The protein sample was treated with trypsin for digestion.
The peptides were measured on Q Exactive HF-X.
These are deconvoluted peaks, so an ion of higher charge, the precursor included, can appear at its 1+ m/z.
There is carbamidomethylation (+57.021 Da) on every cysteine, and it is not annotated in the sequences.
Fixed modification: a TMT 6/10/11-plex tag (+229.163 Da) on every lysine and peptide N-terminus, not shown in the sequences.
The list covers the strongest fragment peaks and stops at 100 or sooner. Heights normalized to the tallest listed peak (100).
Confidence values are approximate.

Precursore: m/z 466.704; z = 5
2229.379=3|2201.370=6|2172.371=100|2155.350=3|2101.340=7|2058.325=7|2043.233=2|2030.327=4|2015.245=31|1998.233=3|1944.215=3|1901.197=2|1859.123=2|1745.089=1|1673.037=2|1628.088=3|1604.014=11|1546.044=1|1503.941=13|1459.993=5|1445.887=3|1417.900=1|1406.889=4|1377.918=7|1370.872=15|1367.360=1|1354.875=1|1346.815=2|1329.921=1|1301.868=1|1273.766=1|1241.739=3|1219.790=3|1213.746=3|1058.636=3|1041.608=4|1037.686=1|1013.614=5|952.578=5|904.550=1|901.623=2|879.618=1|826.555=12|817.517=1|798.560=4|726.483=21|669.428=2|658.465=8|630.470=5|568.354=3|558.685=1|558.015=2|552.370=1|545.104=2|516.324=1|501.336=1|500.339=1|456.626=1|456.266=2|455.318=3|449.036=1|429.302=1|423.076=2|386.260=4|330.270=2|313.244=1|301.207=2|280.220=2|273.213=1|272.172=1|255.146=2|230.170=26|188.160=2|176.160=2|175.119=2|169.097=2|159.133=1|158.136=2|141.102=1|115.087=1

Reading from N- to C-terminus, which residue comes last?
It is arginine (R).

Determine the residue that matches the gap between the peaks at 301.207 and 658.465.
The gap amounts to 357.258; the matching residue is lysine (K) with a TMT 6/10/11-plex tag at residue mass 357.258.

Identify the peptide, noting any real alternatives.
AKPAPPKPEPKPR (prob. 99%)

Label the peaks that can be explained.
175.119 is y1, 230.170 is tag ion, 255.146 is y2-NH3, 272.172 is y2, 273.213 is a1, 301.207 is b1, 552.370 is int. PPK, 558.015 is y11³⁺, 630.470 is a2, 658.465 is b2, 726.483 is y4, 798.560 is a4, 817.517 is int. PAPPKP, 826.555 is b4, 952.578 is y6, 1377.918 is b7, 1406.889 is y8, 1503.941 is y9, 1604.014 is b9, 2030.327 is a11, 2058.325 is b11

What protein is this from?
High mobility group nucleosome-binding domain-containing protein 3 (HMGN3, Q15651), residues 32 to 44.

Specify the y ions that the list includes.
y1, y2, y4, y6, y8, y9 and y11.

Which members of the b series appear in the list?
b1, b2, b4, b7, b9 and b11.

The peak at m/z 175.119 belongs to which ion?
The signal at m/z 175.119 is annotated y1: the last residue (R), charge 1+.